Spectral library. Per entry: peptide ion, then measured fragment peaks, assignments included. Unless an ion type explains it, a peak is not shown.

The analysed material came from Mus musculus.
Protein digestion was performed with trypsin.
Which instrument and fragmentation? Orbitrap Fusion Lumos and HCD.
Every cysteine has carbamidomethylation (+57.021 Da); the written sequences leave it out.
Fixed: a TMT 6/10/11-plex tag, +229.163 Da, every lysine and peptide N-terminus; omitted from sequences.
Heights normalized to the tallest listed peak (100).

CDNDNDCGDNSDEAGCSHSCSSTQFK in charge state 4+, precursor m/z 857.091
133.043,10 <imm(C(cam))>;202.082,9 <internal-NS>;225.098,12 <internal-SH>;230.170,35 <cleaved tag>;245.076,6 <internal-DE>
333.086,11 <internal-DCG>;376.276,58 <y1>;390.201,19 <b1>;505.227,37 <b2>;523.344,55 <y2>
619.270,34 <b3>;634.375,10 <y3-NH3>;646.816,9 <y9-H2O^2+>;651.402,34 <y3>;655.821,15 <y9^2+>
699.338,13 <y10^2+>;717.268,6 <b4-NH3>;734.297,75 <b4>;752.449,20 <y4>;807.862,19 <y12^2+>
834.377,9 <y13-H2O^2+>;839.482,28 <y5>;843.382,32 <y13^2+>;848.339,37 <b5>;898.898,16 <y14-H2O^2+>
907.902,13 <y14^2+>;926.514,34 <y6>;945.359,9 <b6-H2O>;946.340,14 <b6-NH3>;963.366,100 <b6>
965.417,22 <y15^2+>;999.926,6 <y16-H2O^2+>;1008.932,14 <y16^2+>;1065.956,6 <y17^2+>;1086.544,46 <y7>
1095.401,17 <a7>;1106.369,7 <b7-NH3>;1123.397,27 <b7>;1143.462,8 <y19-NH3^2+>;1151.978,14 <y19^2+>
1155.567,7 <y8-H2O>;1173.576,78 <y8>;1180.416,7 <b8>;1278.422,7 <b9-NH3>;1295.445,26 <b9>
1310.632,21 <y9>;1397.670,15 <y10>
Match probability: 0.99

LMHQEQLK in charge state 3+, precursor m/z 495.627
230.113,3 <internal-QE-CO>;230.170,30 <cleaved tag>;240.098,5 <internal-QE-H2O>;258.108,5 <internal-QE>;266.125,3 <internal-HQ>
269.107,2 <internal-MH>;306.180,12 <b3^2+>;315.259,12 <a1>;343.254,44 <b1>;370.210,25 <b4^2+>
376.276,61 <y1>;426.218,7 <b5-NH3^2+>;428.758,5 <y5-H2O^2+>;434.731,14 <b5^2+>;446.300,12 <a2>
474.295,100 <b2>;489.360,43 <y2>;489.951,9 <parent-NH3^3+>;490.247,4 <b6-NH3^2+>;498.761,4 <b6^2+>
583.359,29 <a3>;599.407,3 <y3-H2O>;600.392,22 <y3-NH3>;611.353,59 <b3>;617.418,25 <y3>
711.422,6 <a4>;728.450,7 <y4-H2O>;729.435,2 <y4-NH3>;739.412,5 <b4>;746.460,27 <y4>
840.463,4 <a5>;857.492,9 <y5-NH3>;868.454,6 <b5>;874.519,6 <y5>
Match probability: 0.99

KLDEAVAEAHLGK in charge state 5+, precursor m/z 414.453
143.118,2 <internal-AV-CO>;171.113,2 <internal-AV>;173.092,4 <internal-EA-CO>;181.108,5 <internal-AH-CO>;201.087,4 <internal-EA>
209.103,10 <internal-AH>;223.155,6 <internal-HL-CO>;230.170,13 <cleaved tag>;251.150,5 <internal-HL>;294.218,7 <b1^2+>
320.135,4 <internal-EAH-H2O>;322.187,2 <internal-AHL>;338.146,5 <internal-EAH>;342.224,12 <y4^2+>;350.760,5 <b2^2+>
376.276,7 <y1>;377.742,4 <y5^2+>;408.273,100 <b3^2+>;409.183,8 <internal-AEAH>;433.259,2 <y6-H2O^2+>
433.297,61 <y2>;463.789,2 <b4-H2O^2+>;472.794,57 <b4^2+>;477.782,6 <y7^2+>;508.313,18 <b5^2+>
546.381,48 <y3>;587.428,1 <b1>;683.439,5 <y4>;754.476,2 <y5>;815.538,2 <b3>
Match probability: 0.99

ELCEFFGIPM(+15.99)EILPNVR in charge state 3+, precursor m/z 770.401
120.081,56 <imm(F)>;175.119,13 <y1>;212.103,6 <internal-PN>;230.170,10 <cleaved tag>;245.095,23 <internal-PM(+15.99)>
277.085,4 <internal-M(+15.99)E>;311.172,4 <internal-PNV>;331.218,4 <a1>;359.213,18 <b1>;374.138,18 <internal-PM(+15.99)E>
390.170,5 <internal-M(+15.99)EI>;468.257,15 <y4-NH3>;472.297,20 <b2>;485.283,47 <y4>;487.223,8 <internal-IPM(+15.99)E>
510.796,5 <y9-CH4SO^2+>;542.795,9 <y9^2+>;543.297,9 <y9^2+ isotope>;581.341,4 <y5-NH3>;598.367,29 <y5>
604.333,6 <a3>;632.328,25 <b3>;692.382,16 <y12-H2O^2+>;711.451,27 <y6>;733.376,15 <a4>
761.370,95 <b4>;822.484,6 <y7-H2O>;840.494,44 <y7>;880.443,22 <a5>;890.429,5 <b5-H2O>
908.439,70 <b5>;923.530,24 <y8-CH4SO>;987.529,7 <y8>;1020.584,100 <y9-CH4SO>;1027.513,11 <a6>
1055.507,32 <b6>;1084.581,17 <y9>;1112.528,93 <b7>;1197.617,9 <a8>;1198.620,10 <a8 isotope>
1225.614,8 <b8>;1226.616,11 <b8 isotope>
Match probability: 0.99